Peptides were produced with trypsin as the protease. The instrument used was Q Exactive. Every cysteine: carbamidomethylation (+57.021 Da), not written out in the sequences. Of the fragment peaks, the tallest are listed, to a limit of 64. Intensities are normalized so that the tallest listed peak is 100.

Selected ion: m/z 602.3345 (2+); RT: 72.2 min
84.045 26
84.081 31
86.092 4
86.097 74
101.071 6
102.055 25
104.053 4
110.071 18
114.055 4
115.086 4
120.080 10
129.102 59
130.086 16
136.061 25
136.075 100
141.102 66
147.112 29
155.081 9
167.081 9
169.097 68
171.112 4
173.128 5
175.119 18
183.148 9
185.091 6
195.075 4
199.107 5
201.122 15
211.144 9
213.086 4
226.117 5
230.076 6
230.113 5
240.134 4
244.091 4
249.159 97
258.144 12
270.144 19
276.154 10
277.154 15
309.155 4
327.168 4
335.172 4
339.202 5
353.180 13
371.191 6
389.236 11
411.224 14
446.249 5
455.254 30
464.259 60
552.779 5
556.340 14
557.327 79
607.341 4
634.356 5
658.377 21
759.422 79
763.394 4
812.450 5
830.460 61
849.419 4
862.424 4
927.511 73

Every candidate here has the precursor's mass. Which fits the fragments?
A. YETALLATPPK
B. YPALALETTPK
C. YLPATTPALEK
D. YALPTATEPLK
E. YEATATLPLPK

Chosen: C (YLPATTPALEK). The counts of b and y ions that match are 1 for A, 2 for B, 10 for C, 3 for D and 1 for E.

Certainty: very strong, 99%
Fragment ions:
  136.075 imm Y
  249.159 a2
  557.327 y5
  759.422 y7
  86.097 imm L/I
  927.511 y9
  169.097 internal-PA
  141.102 internal-PA-CO
  830.460 y8
  464.259 y9++
  129.102 y1-H2O
  84.081 imm K-NH3
  455.254 y9-H2O++
  147.112 y1
  84.045 imm E-H2O
  102.055 imm E
  658.377 y6
  270.144 internal-PAT
  130.086 y1-NH3
  277.154 b2
  411.224 internal-PALE
  258.144 y2-H2O
  389.236 y3
  276.154 y2
  183.148 internal-LP-CO
  211.144 internal-LP
  371.191 internal-PATT
  812.450 y8-H2O
  199.107 internal-TP
  171.112 internal-TP-CO